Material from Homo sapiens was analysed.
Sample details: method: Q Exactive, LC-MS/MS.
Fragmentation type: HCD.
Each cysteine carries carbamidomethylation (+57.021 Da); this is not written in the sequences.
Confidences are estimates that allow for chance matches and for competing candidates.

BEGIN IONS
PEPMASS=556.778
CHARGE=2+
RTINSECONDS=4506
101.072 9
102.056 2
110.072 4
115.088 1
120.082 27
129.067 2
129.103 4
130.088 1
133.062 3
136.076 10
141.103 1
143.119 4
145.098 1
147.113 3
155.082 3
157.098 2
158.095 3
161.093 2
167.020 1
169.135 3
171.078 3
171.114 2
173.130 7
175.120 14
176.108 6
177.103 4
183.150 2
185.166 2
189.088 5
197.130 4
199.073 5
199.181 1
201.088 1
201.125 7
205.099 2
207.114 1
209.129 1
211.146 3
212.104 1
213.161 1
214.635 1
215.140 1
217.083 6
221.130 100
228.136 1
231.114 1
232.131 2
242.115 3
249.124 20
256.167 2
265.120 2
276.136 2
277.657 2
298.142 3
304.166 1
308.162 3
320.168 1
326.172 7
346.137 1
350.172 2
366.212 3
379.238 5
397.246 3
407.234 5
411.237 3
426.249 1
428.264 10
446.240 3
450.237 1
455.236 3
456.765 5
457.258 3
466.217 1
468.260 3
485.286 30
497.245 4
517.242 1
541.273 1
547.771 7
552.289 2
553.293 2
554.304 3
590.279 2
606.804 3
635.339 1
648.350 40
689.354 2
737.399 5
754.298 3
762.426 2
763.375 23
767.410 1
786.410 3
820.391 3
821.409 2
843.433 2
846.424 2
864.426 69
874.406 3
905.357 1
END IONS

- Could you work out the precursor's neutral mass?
  Multiplying (m/z − 1.00728) by 2 gives a neutral mass of 1111.541 Da.

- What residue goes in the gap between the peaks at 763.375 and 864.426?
  Observed 101.051, residue mass 101.048, matched to threonine (T).

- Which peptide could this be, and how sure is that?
  TFTDYGPGVR
Confidence: confident, 99%

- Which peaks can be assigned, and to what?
  175.12: y1; 428.26: y4; 485.29: y5; 648.35: y6; 763.38: y7; 864.43: y8; 249.12: b2; 350.17: b3; 158.10: y1-17; 411.24: y4-17; 468.26: y5-17; 497.25: y9-18^2; 231.11: b2-18; 221.13: a2; 547.77: precursor-18^2; 129.10: internal-GV-28; 155.08: internal-GP; 157.10: internal-GV; 189.09: internal-TD-28; 199.07: internal-TD-18; 212.10: internal-GPG; 217.08: internal-TD; 120.08: imm(F); 136.08: imm(Y)

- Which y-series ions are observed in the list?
  y1, y4, y5, y6, y7 and y8.

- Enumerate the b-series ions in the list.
  b2 and b3.